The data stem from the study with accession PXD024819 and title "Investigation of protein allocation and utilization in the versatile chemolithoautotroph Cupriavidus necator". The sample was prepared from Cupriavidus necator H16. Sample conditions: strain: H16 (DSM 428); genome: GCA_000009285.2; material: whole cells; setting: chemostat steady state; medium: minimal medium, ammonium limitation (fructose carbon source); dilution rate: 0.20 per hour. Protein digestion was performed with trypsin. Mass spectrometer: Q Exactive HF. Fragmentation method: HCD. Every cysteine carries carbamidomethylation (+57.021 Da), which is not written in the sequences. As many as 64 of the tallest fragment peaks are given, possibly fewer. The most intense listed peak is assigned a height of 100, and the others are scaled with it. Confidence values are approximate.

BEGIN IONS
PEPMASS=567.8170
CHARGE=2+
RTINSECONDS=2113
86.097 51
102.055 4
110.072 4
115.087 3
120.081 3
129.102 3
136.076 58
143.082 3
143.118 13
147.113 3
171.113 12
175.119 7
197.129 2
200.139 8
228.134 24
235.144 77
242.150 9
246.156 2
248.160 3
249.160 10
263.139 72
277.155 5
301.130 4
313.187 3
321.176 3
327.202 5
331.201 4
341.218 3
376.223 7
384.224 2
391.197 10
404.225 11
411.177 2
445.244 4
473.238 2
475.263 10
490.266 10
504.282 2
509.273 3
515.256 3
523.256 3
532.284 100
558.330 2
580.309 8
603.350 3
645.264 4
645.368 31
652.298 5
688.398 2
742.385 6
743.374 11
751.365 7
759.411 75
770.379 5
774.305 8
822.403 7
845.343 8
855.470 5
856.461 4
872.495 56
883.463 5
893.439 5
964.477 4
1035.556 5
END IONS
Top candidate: VYINIGAGTAR
Match confidence: firm, 99%
Modifications: none; Elemental formula: C50H83N15O15; Share of listed intensity explained: 83%; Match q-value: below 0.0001; Protein match: ABC transporter substrate-binding protein (H16_A3660, Q0K5K4); Taxon: Cupriavidus necator; Neutral mass: 1133.619 Da; Order not fixed by the main ion series: G8-T9
Fragment assignments:
m/z 532.284: y6
m/z 235.144: a2
m/z 759.411: y8
m/z 263.139: b2
m/z 136.076: Y immonium
m/z 872.495: y9
m/z 86.097: L/I immonium
m/z 645.368: y7
m/z 228.134: IN internal
m/z 143.118: IG-CO internal
m/z 171.113: IG internal
m/z 404.225: y4
m/z 490.266: b4
m/z 249.160: YI-CO internal
m/z 475.263: y5
m/z 391.197: YIN internal
m/z 242.150: IGA internal
m/z 200.139: IN-CO internal
m/z 376.223: b3
m/z 175.119: y1
m/z 742.385: y8-NH3
m/z 855.470: y9-NH3
m/z 1035.556: y10
m/z 277.155: YI internal
m/z 509.273: y10-H2O++
m/z 515.256: y6-NH3
m/z 341.218: INI internal
m/z 603.350: b5
m/z 504.282: YINI internal
m/z 473.238: b4-NH3
m/z 246.156: y2
Probably co-isolated: HYQTDEALYANFTK, 3+, precursor 567.60. Ions: y1 147.113, y2 248.160, b2 301.130, y5 580.309, b5 645.264, y6 743.374, b6 774.305, b7 845.343, y7 856.461